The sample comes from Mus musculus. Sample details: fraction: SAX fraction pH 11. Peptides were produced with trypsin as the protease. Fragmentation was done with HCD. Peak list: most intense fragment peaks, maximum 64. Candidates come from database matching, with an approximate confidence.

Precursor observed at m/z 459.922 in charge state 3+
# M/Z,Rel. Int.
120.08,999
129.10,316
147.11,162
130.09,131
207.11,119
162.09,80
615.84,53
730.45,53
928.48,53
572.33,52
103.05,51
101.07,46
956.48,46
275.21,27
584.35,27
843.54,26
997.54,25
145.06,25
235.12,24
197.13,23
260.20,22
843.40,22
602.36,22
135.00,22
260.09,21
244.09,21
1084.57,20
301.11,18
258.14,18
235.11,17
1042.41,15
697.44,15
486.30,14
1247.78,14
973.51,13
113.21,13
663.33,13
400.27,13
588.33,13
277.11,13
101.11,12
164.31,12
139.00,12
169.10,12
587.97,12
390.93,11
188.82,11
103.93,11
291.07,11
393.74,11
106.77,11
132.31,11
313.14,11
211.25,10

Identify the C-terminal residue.
K, lysine.

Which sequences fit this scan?
1) FSGDQLGREIKK: 99%

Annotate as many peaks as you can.
147.11  y1
275.21  y2
730.45  y6
843.54  y7
486.30  y8++
572.33  y10++
615.84  y11++
235.11  b2
129.10  y1-H2O
130.09  y1-NH3
207.11  a2
145.06  internal SG
244.09  internal DQ
260.09  internal SGD
301.11  internal GDQ
101.07  Imm-Q
101.11  Imm-K
120.08  Imm-F

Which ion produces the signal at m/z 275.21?
What appears at m/z 275.21 is y2, namely the last 2 residues (KK), charge 1+.

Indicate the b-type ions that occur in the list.
b2.

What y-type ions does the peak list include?
y1, y2, y6, y7, y8, y10 and y11.